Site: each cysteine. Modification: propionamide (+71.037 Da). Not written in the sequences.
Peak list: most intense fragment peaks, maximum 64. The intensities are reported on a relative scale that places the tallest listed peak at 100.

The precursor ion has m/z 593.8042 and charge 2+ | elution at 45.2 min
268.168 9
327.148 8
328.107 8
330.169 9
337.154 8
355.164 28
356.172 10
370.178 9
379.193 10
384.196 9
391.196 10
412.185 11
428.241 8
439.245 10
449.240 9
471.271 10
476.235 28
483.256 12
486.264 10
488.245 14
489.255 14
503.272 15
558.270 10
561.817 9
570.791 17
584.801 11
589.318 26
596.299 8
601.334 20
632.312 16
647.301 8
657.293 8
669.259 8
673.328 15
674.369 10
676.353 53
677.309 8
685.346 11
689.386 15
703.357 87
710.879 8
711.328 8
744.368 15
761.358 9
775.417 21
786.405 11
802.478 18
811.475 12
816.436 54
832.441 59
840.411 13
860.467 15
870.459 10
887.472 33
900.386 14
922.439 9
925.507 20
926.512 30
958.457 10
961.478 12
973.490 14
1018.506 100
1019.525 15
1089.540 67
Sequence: PAGEGVSLEEAK
Probability: 0.99
Mass error: +5.1 ppm | Explained intensity: 38% | Backbone bonds with an ion: 9 of 11 | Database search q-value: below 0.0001 | Organism: Homo sapiens | Measured neutral mass: 1185.594 Da
Peaks accounted for:
| m/z | ion |
|---|---|
| 1018.506 | y10 |
| 1089.540 | y11 |
| 832.441 | y8 |
| 676.353 | y6 |
| 476.235 | y4 |
| 355.164 | b4 |
| 589.318 | y5 |
| 775.417 | y7 |
| 840.411 | b9 |
| 961.478 | y9 |
| 412.185 | b5 |
| 584.801 | prec-H2O²⁺ |
| 330.169 | y3-NH3 |
| 337.154 | b4-H2O |

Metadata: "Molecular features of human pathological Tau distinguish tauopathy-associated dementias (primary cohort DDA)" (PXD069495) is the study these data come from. This sample is of Homo sapiens origin. The sample: material: cerebral cortex; clinical group: Alzheimer disease; extract: sarkosyl-insoluble fraction. Digestion protease: trypsin. Tandem mass spectra were obtained on timsTOF Pro.